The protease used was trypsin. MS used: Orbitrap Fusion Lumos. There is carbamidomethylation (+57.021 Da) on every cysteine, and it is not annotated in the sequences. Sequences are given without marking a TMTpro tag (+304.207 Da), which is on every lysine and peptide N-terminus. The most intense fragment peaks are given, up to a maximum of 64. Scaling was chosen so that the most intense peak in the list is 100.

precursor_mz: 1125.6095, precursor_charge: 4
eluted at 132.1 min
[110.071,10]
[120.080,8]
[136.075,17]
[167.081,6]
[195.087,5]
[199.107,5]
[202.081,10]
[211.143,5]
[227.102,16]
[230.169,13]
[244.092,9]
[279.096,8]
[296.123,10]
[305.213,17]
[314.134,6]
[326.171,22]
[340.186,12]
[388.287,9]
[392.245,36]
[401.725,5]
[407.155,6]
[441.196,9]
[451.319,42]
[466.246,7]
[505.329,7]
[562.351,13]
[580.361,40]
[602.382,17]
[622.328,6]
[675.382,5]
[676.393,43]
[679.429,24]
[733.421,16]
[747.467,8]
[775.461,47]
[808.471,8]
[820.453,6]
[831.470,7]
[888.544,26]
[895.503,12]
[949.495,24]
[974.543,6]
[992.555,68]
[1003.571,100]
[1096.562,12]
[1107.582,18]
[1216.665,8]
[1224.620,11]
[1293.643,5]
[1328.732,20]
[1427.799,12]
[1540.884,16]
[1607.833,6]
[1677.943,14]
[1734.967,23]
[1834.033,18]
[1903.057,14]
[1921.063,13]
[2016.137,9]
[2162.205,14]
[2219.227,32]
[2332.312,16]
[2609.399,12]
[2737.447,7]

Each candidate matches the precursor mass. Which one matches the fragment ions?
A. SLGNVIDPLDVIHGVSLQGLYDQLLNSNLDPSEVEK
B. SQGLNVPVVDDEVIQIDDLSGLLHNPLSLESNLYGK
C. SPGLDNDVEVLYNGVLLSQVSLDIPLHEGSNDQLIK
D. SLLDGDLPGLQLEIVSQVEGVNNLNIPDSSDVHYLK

It's A: SLGNVIDPLDVIHGVSLQGLYDQLLNSNLDPSEVEK.

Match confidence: confident, 99%
Fragment annotation: 110.071 (imm(H)); 136.075 (imm(Y)); 195.087 (HG internal); 202.081 (NS internal); 211.143 (PL internal); 244.092 (DQ internal); 279.096 (YD internal); 296.123 (PSE-H2O internal); 305.213 (tag ion); 314.134 (PSE internal); 326.171 (IDP internal); 392.245 (b1); 407.155 (YDQ internal); 441.196 (DPLD internal); 451.319 (y1); 505.329 (b2); 562.351 (b3); 580.361 (y2); 675.382 (PLDVIH internal); 676.393 (b4); 679.429 (y3); 747.467 (a5); 775.461 (b5); 808.471 (y4); 888.544 (b6); 895.503 (y5); 974.543 (y6-H2O); 992.555 (y6); 1003.571 (b7); 1107.582 (y7); 1224.620 (y19-H2O++); 1328.732 (b10); 1427.799 (b11); 1540.884 (b12); 1677.943 (b13); 1734.967 (b14); 1834.033 (b15); 1903.057 (b16-H2O); 1921.063 (b16); 2016.137 (b17-H2O); 2162.205 (b18); 2219.227 (b19); 2332.312 (b20)